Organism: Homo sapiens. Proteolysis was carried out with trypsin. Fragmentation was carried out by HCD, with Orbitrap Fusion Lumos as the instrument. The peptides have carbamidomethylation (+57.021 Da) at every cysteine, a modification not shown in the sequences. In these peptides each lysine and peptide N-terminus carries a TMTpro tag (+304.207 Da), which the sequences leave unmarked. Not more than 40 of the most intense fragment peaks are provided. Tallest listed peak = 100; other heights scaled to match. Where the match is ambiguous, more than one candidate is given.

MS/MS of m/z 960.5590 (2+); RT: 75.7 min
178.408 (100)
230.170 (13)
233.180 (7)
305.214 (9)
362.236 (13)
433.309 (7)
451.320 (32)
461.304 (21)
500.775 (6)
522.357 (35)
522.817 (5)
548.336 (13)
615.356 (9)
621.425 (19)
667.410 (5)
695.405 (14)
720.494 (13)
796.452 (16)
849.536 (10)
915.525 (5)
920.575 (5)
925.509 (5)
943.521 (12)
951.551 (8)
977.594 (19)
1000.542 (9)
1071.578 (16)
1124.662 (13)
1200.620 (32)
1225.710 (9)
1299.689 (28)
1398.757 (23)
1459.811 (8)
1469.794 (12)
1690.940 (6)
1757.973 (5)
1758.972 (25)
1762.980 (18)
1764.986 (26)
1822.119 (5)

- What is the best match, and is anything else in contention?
  GVSFTFGAEVVAK (confidence 99%)

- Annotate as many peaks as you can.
  - 305.214: whole tag
- 362.236: b1
- 433.309: a2
- 451.320: y1
- 461.304: b2
- 522.357: y2
- 548.336: b3
- 621.425: y3
- 667.410: a4
- 695.405: b4
- 720.494: y4
- 796.452: b5
- 849.536: y5
- 915.525: a6
- 920.575: y6
- 925.509: b6-H2O
- 943.521: b6
- 951.551: p-H2O 2+
- 977.594: y7
- 1000.542: b7
- 1071.578: b8
- 1124.662: y8
- 1200.620: b9
- 1225.710: y9
- 1299.689: b10
- 1398.757: b11
- 1459.811: y11
- 1469.794: b12

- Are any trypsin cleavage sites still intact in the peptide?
  Missed cleavages: none.

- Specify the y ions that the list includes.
  y1, y2, y3, y4, y5, y6, y7, y8, y9 and y11.

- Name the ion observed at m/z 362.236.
  The annotation at m/z 362.236 is b1, which stands for the first residue (G), charge 1+.

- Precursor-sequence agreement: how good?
  Against the calculated m/z of 960.5579, the error is +1.1 ppm.